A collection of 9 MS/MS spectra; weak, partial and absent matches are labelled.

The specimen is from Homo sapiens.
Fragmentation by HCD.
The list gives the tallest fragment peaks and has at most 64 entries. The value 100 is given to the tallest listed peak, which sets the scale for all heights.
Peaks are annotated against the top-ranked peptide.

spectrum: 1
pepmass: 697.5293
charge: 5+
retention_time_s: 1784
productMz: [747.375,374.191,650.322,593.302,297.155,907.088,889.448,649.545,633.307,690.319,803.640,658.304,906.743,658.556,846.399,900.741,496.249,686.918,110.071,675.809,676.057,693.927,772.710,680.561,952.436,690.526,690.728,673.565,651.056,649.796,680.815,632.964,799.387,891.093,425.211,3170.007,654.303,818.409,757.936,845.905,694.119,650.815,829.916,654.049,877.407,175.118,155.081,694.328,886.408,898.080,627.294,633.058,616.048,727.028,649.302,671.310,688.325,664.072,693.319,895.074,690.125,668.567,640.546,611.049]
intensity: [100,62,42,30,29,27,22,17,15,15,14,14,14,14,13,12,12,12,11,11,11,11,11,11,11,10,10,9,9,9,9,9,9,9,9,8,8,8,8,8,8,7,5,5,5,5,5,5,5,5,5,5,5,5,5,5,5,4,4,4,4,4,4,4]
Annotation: 175.12 (y1 +R); 425.21 (y3 +SY); 496.25 (y4 +A); 593.30 (y5 +P); 297.16 (y5^2); 650.32 (y6 +G); 747.38 (y7 +P); 374.19 (y7^2); 818.41 (y8 +A); 889.45 (y9 +A); 886.41 (y17^2); 694.12 (p-17^5); 155.08 (internal PG); 110.07 (imm(H))
Top hit: VITC(cam)ASAGARNC(cam)NLSHC(cam)PIAHSGC(cam)AAPGPASYR [fairly confident]
Calculated mass: 3482.5813 Da | Source protein: Transcription cofactor vestigial-like protein 4 (VGLL4, Q14135)

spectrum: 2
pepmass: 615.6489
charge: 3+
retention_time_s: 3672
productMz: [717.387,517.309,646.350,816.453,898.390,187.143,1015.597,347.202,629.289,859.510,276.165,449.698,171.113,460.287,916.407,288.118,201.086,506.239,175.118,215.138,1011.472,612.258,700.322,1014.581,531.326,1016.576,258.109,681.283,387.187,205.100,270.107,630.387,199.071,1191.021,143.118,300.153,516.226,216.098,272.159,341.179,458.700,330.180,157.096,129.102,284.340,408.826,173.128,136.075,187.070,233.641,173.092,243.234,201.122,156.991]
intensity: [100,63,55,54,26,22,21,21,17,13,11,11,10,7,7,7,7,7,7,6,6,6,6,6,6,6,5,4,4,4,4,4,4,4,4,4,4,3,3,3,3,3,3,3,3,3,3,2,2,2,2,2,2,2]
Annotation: 175.12 (y1 +R); 276.17 (y2 +T); 347.20 (y3 +A); 460.29 (y4 +L); 517.31 (y5 +G); 646.35 (y6 +E); 717.39 (y7 +A); 816.45 (y8 +V); 1016.58 (y10 +SL); 216.10 (b2 +TN); 629.29 (b6); 700.32 (b7 +A); 916.41 (b9 +ES); 330.18 (y3-17); 199.07 (b2-17); 612.26 (b6-17); 898.39 (b9-18); 1011.47 (b10-18); 143.12 (internal VA-28); 171.11 (internal VA); 173.09 (internal AT); 173.13 (internal SL-28); 187.07 (internal GE); 201.09 (internal AE); 201.12 (internal SL); 258.11 (internal AEG); 270.11 (internal AES-18); 288.12 (internal AES); 300.15 (internal VAE)
Top hit: TNGENIAESLVAEGLATR [confident]
Calculated mass: 1843.9276 Da | Source protein: Staphylococcal nuclease domain-containing protein 1 (SND1, Q7KZF4)

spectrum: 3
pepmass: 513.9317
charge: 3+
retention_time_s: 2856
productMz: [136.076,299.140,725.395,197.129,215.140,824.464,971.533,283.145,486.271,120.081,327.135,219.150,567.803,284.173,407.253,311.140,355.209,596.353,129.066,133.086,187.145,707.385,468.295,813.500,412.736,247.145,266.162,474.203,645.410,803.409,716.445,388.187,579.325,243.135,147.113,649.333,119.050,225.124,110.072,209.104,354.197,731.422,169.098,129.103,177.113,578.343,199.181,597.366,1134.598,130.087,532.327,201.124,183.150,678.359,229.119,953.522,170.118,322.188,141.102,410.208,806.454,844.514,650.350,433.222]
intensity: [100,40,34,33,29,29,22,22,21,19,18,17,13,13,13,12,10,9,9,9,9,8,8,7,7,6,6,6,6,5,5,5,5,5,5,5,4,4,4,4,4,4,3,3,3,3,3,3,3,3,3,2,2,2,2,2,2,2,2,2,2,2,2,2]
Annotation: 147.11 (y1 +K); 284.17 (y2 +H); 355.21 (y3 +A); 468.30 (y4 +L); 596.35 (y5 +Q); 725.40 (y6 +E); 824.46 (y7 +V); 412.74 (y7^2); 971.53 (y8 +F); 486.27 (y8^2); 1134.60 (y9 +Y); 567.80 (y9^2); 649.33 (y10^2 +Y); 243.14 (b2 +EI); 129.10 (y1-18); 130.09 (y1-17); 266.16 (y2-18); 579.33 (y5-17); 707.39 (y6-18); 354.20 (y6-18^2); 806.45 (y7-18); 953.52 (y8-18); 225.12 (b2-18); 388.19 (b3-18); 215.14 (a2); 201.12 (internal VE-28); 209.10 (internal AH); 219.15 (internal FV-28); 229.12 (internal VE); 247.15 (internal FV); 283.15 (internal YF-28); 299.14 (internal YY-28); 311.14 (internal YF); 322.19 (internal LAH); 327.14 (internal YY); 410.21 (internal YFV); 474.20 (internal YYF); 110.07 (imm(H)); 120.08 (imm(F)); 136.08 (imm(Y))
Top hit: EIYYFVEQLAHK [confident]
Calculated mass: 1538.7769 Da | Source protein: Anthrax toxin receptor 1 (ANTXR1, Q9H6X2)

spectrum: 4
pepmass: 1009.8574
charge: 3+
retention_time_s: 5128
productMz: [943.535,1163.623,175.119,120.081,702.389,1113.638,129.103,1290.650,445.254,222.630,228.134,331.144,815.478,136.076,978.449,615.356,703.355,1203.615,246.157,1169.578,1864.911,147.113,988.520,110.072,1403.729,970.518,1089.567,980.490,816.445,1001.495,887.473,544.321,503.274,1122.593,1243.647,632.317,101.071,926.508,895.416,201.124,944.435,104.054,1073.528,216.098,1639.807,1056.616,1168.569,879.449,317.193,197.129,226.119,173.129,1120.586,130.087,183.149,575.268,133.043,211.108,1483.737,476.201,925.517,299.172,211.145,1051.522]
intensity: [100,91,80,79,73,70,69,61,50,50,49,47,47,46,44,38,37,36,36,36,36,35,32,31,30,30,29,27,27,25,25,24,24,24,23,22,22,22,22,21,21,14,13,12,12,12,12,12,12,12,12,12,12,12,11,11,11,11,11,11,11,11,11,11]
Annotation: 175.12 (y1 +R); 246.16 (y2 +A); 503.27 (y4 +AW); 632.32 (y5 +E); 703.36 (y6 +A); 816.45 (y7 +I); 887.47 (y8 +A); 988.52 (y9 +T); 1089.57 (y10 +T); 1203.62 (y11 +N); 1290.65 (y12 +S); 1403.73 (y13 +L); 1864.91 (y17); 970.52 (y9-18); 211.15 (a2); 331.14 (internal AVC(cam)); 101.07 (imm(Q)); 104.05 (imm(M)); 133.04 (imm(C(cam)))
Top hit: (ac)-VPGGDLAKVQRAVC(cam)MLSNTTAIAEAWAR [fairly confident]
Calculated mass: 3026.5430 Da

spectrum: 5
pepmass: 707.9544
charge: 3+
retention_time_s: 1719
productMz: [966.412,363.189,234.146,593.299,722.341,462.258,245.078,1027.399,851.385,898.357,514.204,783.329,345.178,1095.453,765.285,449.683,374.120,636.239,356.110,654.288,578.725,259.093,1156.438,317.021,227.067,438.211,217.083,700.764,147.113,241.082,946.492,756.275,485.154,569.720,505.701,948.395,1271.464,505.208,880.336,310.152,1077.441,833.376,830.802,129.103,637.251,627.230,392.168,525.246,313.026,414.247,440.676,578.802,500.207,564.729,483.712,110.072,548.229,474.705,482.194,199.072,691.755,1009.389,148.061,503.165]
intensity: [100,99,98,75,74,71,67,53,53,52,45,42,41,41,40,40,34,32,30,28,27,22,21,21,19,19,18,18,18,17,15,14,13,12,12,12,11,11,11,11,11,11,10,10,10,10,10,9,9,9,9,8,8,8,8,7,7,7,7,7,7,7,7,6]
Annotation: 147.11 (y1 +K); 234.15 (y2 +S); 363.19 (y3 +E); 462.26 (y4 +V); 593.30 (y5 +M); 722.34 (y6 +E); 851.39 (y7 +E); 966.41 (y8 +D); 483.71 (y8^2); 1095.45 (y9 +E); 548.23 (y9^2); 310.15 (b3 +ATH); 438.21 (b4 +Q); 525.25 (b5 +S); 654.29 (b6 +E); 783.33 (b7 +E); 392.17 (b7^2); 898.36 (b8 +D); 449.68 (b8^2); 1027.40 (b9 +E); 514.20 (b9^2); 1156.44 (b10 +E); 578.73 (b10^2); 1271.46 (b11 +D); 636.24 (b11^2); 700.76 (b12^2 +E); 765.29 (b13^2 +E); 830.80 (b14^2 +M); 880.34 (b15^2 +V); 129.10 (y1-18); 345.18 (y3-18); 833.38 (y7-18); 948.40 (y8-18); 474.71 (y8-18^2); 1077.44 (y9-18); 440.68 (b8-18^2); 1009.39 (b9-18); 569.72 (b10-18^2); 627.23 (b11-18^2); 691.76 (b12-18^2); 756.28 (b13-18^2); 199.07 (internal SE-18); 217.08 (internal SE); 227.07 (internal ED-18); 241.08 (internal EE-18); 245.08 (internal ED); 259.09 (internal EE); 356.11 (internal EED-18); 374.12 (internal EED); 503.17 (internal EEDE); 110.07 (imm(H))
Top hit: ATHQSEEDEEDEEMVESK [confident]
Calculated mass: 2120.8328 Da | Source protein: Cytoplasmic dynein 1 intermediate chain 1 (DYNC1I1, O14576)

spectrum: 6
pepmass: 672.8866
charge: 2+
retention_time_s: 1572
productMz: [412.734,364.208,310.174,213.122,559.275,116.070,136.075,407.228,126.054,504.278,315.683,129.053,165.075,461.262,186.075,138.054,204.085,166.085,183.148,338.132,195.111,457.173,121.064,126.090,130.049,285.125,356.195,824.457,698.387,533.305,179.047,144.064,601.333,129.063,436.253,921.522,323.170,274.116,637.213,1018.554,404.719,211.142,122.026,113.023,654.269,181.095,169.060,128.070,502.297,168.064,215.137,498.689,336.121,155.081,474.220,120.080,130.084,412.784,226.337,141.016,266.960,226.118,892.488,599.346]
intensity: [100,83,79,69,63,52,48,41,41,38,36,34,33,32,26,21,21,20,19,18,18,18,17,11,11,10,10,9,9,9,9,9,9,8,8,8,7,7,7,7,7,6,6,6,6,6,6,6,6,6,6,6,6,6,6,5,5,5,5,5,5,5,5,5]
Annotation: 116.07 (y1 +P); 213.12 (y2 +P); 310.17 (y3 +P); 407.23 (y4 +P); 504.28 (y5 +P); 601.33 (y6 +P); 698.39 (y7 +P); 892.49 (y9 +PP); 195.11 (y2-18)
Top hit: IIEPPPPPPPPPP [leaning]; else (carb)-RRPPPPPPPPPP [doubtful]

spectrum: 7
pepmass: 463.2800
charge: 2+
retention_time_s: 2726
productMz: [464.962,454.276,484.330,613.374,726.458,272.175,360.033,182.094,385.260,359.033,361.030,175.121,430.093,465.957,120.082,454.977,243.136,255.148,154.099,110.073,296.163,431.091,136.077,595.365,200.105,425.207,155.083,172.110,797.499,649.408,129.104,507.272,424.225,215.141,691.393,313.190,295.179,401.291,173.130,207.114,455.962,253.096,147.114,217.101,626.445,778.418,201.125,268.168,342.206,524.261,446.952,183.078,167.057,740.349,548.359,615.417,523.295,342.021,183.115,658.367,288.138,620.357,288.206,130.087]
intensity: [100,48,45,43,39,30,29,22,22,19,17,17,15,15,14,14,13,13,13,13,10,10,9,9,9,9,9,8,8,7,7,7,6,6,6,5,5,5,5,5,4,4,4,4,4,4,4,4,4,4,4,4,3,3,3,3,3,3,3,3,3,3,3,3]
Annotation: 175.12 (y1 +R); 272.18 (y2 +P); 385.26 (y3 +I); 484.33 (y4 +V); 613.37 (y5 +E); 726.46 (y6 +L); 797.50 (y7 +A); 200.11 (b2 +QA); 313.19 (b3 +L); 255.15 (y2-17); 595.37 (y5-18); 182.09 (b2-18); 183.08 (b2-17); 295.18 (b3-18); 296.16 (b3-17); 424.23 (b4-18); 425.21 (b4-17); 523.30 (b5-18); 172.11 (a2); 454.28 (p-18^2); 215.14 (internal LE-28); 243.14 (internal LE); 342.21 (internal LEV)
Top hit: QALEVIPR [confident]
Calculated mass: 924.5393 Da | Source protein: T-complex protein 1 subunit gamma (CCT3, P49368)

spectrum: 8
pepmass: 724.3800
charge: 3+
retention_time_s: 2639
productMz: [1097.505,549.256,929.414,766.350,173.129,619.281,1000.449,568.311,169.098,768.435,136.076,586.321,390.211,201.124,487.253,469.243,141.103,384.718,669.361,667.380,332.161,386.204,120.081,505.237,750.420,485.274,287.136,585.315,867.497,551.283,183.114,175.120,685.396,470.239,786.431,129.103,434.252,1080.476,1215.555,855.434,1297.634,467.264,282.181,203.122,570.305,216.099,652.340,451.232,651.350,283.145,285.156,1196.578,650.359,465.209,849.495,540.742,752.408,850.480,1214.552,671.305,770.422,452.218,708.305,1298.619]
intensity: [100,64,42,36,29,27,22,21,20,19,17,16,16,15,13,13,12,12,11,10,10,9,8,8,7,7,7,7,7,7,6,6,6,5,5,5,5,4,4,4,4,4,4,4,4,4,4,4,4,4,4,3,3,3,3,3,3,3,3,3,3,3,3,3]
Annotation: 175.12 (y1 +R); 390.21 (y3 +SQ); 505.24 (y4 +D); 619.28 (y5 +N); 766.35 (y6 +F); 929.41 (y7 +Y); 465.21 (y7^2); 1000.45 (y8 +A); 1097.51 (y9 +P); 549.26 (y9^2); 1196.58 (y10 +V); 1080.48 (y9-17); 540.74 (y9-17^2); 141.10 (internal PA-28); 169.10 (internal PA); 173.13 (internal TV-28); 183.11 (internal TV-18); 201.12 (internal TV); 216.10 (internal SQ); 332.16 (internal PAY); 708.31 (internal PAYFND); 120.08 (imm(F)); 136.08 (imm(Y))
Top hit: QPVKHAVITVPAYFNDSQR at M+1 [tentative]; else Q(deam)PVKHAVITVPAYFNDSQR [tentative]
Source protein: Heat shock 70 kDa protein 6 (HSPA6, P17066)

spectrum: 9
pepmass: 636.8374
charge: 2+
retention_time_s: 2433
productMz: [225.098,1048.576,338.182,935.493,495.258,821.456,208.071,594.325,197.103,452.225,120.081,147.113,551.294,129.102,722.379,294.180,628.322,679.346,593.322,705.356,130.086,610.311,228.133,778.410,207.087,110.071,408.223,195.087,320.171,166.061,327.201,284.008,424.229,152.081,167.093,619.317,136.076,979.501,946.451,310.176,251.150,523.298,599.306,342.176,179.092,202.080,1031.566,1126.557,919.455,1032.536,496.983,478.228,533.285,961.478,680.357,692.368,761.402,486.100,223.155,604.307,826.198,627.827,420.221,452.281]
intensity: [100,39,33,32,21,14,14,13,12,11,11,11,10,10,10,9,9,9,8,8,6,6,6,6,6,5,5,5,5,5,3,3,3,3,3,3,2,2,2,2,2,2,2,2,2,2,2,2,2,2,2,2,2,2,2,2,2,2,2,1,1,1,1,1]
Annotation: 147.11 (y1 +K); 294.18 (y2 +F); 408.22 (y3 +N); 495.26 (y4 +S); 594.33 (y5 +V); 722.38 (y6 +Q); 821.46 (y7 +V); 935.49 (y8 +N); 1048.58 (y9 +L); 593.32 (y10^2 +H); 225.10 (b2 +SH); 338.18 (b3 +L); 452.23 (b4 +N); 551.29 (b5 +V); 679.35 (b6 +Q); 778.41 (b7 +V); 979.50 (b9 +SN); 1126.56 (b10 +F); 129.10 (y1-18); 130.09 (y1-17); 478.23 (y4-17); 705.36 (y6-17); 1031.57 (y9-17); 207.09 (b2-18); 320.17 (b3-18); 533.29 (b5-18); 761.40 (b7-17); 424.23 (b8-18^2); 961.48 (b9-18); 197.10 (a2); 523.30 (a5); 627.83 (p-18^2); 628.32 (p-17^2); 202.08 (internal SN); 223.16 (internal HL-28); 228.13 (internal LN); 251.15 (internal HL); 327.20 (internal LNV); 342.18 (internal NVQ); 110.07 (imm(H)); 120.08 (imm(F))
Top hit: SHLNVQVSNFK [confident]
Calculated mass: 1271.6622 Da | Source protein: Protein LYRIC (MTDH, Q86UE4)